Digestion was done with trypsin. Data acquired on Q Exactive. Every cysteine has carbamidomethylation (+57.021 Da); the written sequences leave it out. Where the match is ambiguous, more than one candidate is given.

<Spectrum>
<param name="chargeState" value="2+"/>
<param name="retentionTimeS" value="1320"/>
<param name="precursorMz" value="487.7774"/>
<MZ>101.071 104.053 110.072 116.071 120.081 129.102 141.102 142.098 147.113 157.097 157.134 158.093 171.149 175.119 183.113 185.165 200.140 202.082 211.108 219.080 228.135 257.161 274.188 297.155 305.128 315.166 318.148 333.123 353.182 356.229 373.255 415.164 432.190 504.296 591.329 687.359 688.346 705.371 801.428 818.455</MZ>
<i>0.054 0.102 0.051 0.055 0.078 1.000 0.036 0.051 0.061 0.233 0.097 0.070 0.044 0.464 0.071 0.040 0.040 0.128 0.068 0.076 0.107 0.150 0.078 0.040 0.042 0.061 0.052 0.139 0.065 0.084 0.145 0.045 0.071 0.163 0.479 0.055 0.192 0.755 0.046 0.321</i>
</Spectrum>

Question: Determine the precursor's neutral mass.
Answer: The calculation (m/z − 1.00728) × 2 returns 973.540 Da.

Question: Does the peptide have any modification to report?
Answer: No reportable modification.

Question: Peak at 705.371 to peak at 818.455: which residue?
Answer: The separation is 113.084, consistent with leucine or isoleucine (L/I) at residue mass 113.084.

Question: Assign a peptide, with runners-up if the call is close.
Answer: GVINSMVVR (99%)

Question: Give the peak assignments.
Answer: y1 at 175.119, y2 at 274.188, y3 at 373.255, y4 at 504.296, y5 at 591.329, y6 at 705.371, y7 at 818.455, b2 at 157.097, y1-NH3 at 158.093, y2-NH3 at 257.161, y3-NH3 at 356.229, y6-H2O at 687.359, y6-NH3 at 688.346, y7-NH3 at 801.428, a2 at 129.102, IN-CO internal at 200.140, NS internal at 202.082, SM internal at 219.080, IN internal at 228.135, INS-H2O internal at 297.155, INS internal at 315.166, SMV internal at 318.148, NSM internal at 333.123, NSMV internal at 432.190, imm. M at 104.053

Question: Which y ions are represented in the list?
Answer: y1, y2, y3, y4, y5, y6 and y7.

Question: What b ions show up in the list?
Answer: b2.

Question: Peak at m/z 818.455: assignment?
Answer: The ion y7 gives the peak at m/z 818.455; it corresponds to the last 7 residues (INSMVVR), charge 1+.